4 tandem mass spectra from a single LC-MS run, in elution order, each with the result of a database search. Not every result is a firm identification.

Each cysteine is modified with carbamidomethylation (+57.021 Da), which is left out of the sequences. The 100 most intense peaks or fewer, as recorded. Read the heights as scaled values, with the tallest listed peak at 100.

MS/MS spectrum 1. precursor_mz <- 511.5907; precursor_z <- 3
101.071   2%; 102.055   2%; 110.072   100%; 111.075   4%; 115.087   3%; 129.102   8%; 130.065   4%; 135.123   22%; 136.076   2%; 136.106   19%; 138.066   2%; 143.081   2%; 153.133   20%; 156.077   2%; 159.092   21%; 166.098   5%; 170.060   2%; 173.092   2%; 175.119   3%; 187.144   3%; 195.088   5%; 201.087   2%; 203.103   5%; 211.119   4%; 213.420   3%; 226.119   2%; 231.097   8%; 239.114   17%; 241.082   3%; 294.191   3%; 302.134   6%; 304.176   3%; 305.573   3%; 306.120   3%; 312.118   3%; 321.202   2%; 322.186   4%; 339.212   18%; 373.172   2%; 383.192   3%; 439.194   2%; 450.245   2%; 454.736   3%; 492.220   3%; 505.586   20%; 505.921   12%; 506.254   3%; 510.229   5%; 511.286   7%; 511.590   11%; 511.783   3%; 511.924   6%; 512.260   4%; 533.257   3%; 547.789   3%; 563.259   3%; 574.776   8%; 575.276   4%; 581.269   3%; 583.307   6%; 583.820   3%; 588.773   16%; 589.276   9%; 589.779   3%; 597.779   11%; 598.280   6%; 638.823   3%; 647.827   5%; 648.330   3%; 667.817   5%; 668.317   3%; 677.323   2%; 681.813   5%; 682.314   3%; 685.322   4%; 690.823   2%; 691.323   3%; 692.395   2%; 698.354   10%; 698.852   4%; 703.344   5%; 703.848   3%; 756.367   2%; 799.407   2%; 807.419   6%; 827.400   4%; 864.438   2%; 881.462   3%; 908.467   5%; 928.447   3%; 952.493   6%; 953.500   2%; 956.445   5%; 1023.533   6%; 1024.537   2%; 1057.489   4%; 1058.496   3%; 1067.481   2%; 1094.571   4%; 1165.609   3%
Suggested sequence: unassigned

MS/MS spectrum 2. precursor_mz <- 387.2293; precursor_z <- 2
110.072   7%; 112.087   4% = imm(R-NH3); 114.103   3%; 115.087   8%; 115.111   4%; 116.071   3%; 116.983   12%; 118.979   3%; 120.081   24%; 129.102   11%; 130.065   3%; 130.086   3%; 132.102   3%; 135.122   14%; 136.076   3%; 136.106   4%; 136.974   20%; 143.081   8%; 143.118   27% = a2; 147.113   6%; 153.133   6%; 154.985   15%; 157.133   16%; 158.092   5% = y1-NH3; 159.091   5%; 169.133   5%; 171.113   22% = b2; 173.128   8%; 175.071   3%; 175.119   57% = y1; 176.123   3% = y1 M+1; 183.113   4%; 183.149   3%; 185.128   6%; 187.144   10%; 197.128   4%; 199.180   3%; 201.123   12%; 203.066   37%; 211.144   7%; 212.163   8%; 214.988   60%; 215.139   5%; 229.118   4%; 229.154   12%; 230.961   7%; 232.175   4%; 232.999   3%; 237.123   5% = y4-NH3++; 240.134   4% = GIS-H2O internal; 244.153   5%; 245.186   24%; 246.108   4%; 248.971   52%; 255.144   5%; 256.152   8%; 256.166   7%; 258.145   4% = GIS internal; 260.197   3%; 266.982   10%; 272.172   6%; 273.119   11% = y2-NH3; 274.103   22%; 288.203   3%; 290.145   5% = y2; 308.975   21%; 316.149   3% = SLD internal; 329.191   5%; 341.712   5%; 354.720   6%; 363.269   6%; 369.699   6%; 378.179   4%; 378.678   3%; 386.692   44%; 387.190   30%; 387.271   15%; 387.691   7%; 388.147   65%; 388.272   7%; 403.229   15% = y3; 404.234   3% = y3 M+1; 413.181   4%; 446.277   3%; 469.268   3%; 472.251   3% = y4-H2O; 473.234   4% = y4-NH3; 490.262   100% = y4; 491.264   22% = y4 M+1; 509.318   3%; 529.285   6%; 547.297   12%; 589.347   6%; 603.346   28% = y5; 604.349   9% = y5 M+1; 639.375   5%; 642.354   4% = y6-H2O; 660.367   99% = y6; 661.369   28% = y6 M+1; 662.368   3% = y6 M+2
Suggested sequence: LGISLDR
Posterior probability: 98%
Monoisotopic mass: 772.4443 Da; Share of listed intensity explained: 37%; Bonds covered: 6 of 6; Protein: NADH dehydrogenase [ubiquinone] iron-sulfur protein 5 (Ndufs5, Q99LY9)

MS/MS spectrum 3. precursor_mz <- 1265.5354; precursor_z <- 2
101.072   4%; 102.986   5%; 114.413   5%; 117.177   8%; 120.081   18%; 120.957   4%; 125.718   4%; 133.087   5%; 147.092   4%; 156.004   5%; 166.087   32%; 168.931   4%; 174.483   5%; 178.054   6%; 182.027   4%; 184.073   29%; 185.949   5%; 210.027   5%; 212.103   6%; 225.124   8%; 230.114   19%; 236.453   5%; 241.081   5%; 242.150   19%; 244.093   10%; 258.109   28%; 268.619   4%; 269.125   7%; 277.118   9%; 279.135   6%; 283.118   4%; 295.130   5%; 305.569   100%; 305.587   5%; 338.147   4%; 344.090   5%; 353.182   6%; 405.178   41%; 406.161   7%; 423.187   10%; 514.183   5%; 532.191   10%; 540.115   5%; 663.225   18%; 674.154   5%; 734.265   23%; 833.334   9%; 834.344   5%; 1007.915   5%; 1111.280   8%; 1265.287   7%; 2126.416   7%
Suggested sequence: unknown

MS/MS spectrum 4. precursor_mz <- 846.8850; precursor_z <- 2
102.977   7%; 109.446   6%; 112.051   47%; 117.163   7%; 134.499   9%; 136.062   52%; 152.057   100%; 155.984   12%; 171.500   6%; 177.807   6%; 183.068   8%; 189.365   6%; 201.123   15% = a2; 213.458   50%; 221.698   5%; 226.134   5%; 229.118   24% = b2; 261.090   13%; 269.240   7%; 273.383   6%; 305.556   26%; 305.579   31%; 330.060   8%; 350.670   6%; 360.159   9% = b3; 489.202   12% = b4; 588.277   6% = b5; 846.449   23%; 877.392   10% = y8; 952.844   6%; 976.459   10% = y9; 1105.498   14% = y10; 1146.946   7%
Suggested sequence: VEMEVEVSEDDANVK
Posterior probability: 90%
Monoisotopic mass: 1691.7560 Da; Share of listed intensity explained: 18%; Bonds covered: 6 of 14; Protein: Myosin-binding protein C, slow-type (Mybpc1, A0A571BEN1)

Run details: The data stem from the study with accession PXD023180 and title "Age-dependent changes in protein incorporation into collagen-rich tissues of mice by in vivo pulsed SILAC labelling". The sample analysed here came from Mus musculus. Experimental condition: treatment: pulsed SILAC heavy lysine diet. The proteins underwent trypsin digestion. The fragments were produced by HCD.